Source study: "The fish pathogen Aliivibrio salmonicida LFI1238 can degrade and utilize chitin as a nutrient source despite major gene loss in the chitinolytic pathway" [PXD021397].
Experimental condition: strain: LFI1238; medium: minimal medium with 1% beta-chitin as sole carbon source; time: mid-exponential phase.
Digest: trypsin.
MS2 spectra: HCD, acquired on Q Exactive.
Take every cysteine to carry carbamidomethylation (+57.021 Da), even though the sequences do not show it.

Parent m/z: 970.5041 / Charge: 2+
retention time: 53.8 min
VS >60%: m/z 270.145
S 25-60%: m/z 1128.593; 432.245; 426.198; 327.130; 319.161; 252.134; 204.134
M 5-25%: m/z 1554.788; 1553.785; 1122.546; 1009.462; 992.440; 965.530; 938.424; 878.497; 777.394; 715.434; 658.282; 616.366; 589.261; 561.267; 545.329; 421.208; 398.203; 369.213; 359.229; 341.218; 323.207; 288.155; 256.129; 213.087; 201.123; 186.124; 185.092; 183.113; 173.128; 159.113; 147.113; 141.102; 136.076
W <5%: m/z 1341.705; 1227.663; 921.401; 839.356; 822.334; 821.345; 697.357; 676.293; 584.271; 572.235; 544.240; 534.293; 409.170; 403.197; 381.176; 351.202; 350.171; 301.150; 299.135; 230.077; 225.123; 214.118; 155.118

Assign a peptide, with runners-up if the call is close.
LSSVPDNVYSYVAIIDGK
Confidence: almost certain
Could also be: none in contention

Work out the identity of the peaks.
y(1): 147.113
y(2): 204.134
y(3): 319.161
y(4): 432.245
y(5): 545.329
y(6): 616.366
y(7): 715.434
y(8): 878.497
y(9): 965.530
y(10): 1128.593
y(11): 1227.663
y(12): 1341.705
y(14): 1553.785
y(14)(2+): 777.394
b(2): 201.123
b(3): 288.155
y(2)-18: 186.124
y(3)-18: 301.150
b(2)-18: 183.113
b(3)-18: 270.145
b(4)-18: 369.213
a(2): 173.128
int. PD-28: 185.092
int. PD: 213.087
int. NV: 214.118
int. DN: 230.077
int. PDN: 327.130
int. VYS: 350.171
int. SYVA: 421.208
int. VPDN: 426.198
int. PDNVY: 589.261
int. PDNVYS: 676.293
Imm-Y: 136.076
y(14) 13C: 1554.788

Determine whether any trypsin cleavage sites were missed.
None were missed.

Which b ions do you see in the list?
b2 and b3.

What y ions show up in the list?
y1, y2, y3, y4, y5, y6, y7, y8, y9, y10, y11, y12 and y14.

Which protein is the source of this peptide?
Acetyltransferase (VSAL_II0846, B6ESB3), residues 47 to 64.